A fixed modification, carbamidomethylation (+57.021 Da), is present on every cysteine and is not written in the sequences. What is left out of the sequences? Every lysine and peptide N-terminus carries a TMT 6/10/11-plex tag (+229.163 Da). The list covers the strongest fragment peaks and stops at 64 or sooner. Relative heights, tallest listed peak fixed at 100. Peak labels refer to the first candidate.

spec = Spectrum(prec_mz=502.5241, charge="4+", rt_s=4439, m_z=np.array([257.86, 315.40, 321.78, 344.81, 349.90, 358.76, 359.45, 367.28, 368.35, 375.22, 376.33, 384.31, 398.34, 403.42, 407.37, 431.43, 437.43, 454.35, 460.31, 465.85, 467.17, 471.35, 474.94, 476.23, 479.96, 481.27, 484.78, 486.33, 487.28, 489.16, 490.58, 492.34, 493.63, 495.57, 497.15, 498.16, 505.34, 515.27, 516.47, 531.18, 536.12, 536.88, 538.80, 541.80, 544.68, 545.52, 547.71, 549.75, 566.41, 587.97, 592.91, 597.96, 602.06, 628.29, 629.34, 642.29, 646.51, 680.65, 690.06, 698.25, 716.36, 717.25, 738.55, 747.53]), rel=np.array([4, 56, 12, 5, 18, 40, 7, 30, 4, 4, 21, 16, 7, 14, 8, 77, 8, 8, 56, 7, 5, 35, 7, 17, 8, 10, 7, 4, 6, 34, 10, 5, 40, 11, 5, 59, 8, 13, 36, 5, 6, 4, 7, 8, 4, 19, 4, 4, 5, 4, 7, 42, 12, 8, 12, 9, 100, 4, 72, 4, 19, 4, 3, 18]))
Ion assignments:
ion	m/z
y1+	376.33
y2+	505.34
y3+	642.29
y3++	321.78
y4++	403.42
y6++	516.47
y7++	597.96
y8++	646.51
y8+++	431.43
y9++	690.06
y10++	747.53
b1+	367.28
b3+	629.34
b3++	315.40
b4+	716.36
b4++	358.76
b6++	489.16
b7++	545.52
b8++	602.06
a2+	486.33
prec-H2O++++	498.16
b1+ iso1	368.35
b4+ iso1	717.25
Putative peptide: HFDSPYLLYHEK [confident]
Elemental formula: C90[13C]8H141N19[15N]2O24
Calculated monoisotopic mass: 2006.0667 Da
Precursor mass error: +0.3 ppm
Explained intensity: 64%
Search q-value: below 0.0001
Source protein: Putative ATP-dependent RNA helicase DHX57 (Dhx57, Q6P5D3)
Organism: Mus musculus
Neutral mass: 2006.067 Da
Order not fixed by the main ion series: none

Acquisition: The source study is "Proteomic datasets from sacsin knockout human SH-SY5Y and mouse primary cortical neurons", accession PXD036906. The analysed material came from Mus musculus. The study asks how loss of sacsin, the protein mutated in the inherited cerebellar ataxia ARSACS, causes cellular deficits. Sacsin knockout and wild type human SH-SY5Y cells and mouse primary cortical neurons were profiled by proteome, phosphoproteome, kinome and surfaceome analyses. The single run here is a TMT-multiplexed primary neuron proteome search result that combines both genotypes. Proteolytic enzyme: trypsin. Fragmentation technique: CID. Low-resolution MS/MS; allow 0.5 m/z on fragment masses.